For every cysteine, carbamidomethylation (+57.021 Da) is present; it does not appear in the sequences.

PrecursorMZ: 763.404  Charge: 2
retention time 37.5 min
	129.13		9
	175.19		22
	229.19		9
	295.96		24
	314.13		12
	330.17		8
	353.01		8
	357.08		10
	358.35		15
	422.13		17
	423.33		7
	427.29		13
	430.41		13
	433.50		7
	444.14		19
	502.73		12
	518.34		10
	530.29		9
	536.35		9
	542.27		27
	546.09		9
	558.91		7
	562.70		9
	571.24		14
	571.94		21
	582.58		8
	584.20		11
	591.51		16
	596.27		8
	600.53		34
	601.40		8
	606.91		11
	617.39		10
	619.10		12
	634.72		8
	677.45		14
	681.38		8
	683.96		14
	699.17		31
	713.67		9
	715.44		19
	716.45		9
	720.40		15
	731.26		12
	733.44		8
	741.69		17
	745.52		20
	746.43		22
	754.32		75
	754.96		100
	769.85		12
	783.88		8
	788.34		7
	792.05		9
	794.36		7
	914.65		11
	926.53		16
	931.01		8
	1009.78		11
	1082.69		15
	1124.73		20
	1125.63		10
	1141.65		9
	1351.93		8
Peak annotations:
754.32	precursor-18(2+)
600.53	y(5)
699.17	y(13)(2+)
175.19	y(1)
715.44	y(6)
926.53	b(9)
1082.69	b(10)
427.29	y(4)-17
314.13	b(3)
606.91	y(11)(2+)
716.45	y(6) iso1
229.19	y(2)-17
1141.65	y(10)
330.17	y(3)-17
1351.93	b(13)
601.40	y(5) iso1
794.36	b(8)-17
Peptide candidates:
1. EALAPLTDDRPTAR: 99%
Modifications: none
Elemental formula: C64H108N20O23
Theoretical neutral mass: 1524.7896 Da
Intensity explained: 31%
Cleavages seen: 7 of 13

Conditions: The sample was prepared from Methylorubrum extorquens PA1. Sample conditions: strain: PA1; material: bacterial cells. Proteins were cut into peptides with trypsin. The peptide ions were fragmented by HCD; the mass spectrometer was Orbitrap Fusion. Fragments were measured at unit resolution, so match them within 0.5 m/z.